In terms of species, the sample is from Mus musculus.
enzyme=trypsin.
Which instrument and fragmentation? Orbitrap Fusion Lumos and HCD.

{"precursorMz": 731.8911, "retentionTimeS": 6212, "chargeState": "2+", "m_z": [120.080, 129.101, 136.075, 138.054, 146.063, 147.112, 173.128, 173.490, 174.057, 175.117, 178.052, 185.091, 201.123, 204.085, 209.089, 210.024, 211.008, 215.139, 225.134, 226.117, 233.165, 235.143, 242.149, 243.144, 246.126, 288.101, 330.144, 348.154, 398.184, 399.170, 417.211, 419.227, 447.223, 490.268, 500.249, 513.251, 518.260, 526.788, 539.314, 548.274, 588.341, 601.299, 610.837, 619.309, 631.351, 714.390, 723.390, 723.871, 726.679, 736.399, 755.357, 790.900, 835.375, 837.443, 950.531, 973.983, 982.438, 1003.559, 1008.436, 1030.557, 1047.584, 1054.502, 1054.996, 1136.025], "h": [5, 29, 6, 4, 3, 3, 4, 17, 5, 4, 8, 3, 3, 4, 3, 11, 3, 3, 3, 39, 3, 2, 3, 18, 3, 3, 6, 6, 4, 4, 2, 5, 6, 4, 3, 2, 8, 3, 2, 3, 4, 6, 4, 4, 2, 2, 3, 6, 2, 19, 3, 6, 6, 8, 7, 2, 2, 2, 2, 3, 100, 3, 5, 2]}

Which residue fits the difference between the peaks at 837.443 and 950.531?
gap=113.088; residue=leucine or isoleucine (L/I); residue mass=113.084

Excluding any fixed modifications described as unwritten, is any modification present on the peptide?
Yes - acetylation on the N-terminus.

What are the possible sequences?
[Acetyl]-MNKPLTPSTYIR (high)

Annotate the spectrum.
1047.584  y9
736.399  y6
243.144  NK internal
837.443  y7
950.531  y8
447.223  b8-H2O²⁺
136.075  imm Y
174.057  b1
419.227  y7²⁺
588.341  y10²⁺
398.184  b3-H2O
175.117  y1
399.170  b3-NH3
185.091  PS internal
1030.557  y9-NH3
288.101  b2
146.063  a1
215.139  LT internal
513.251  b4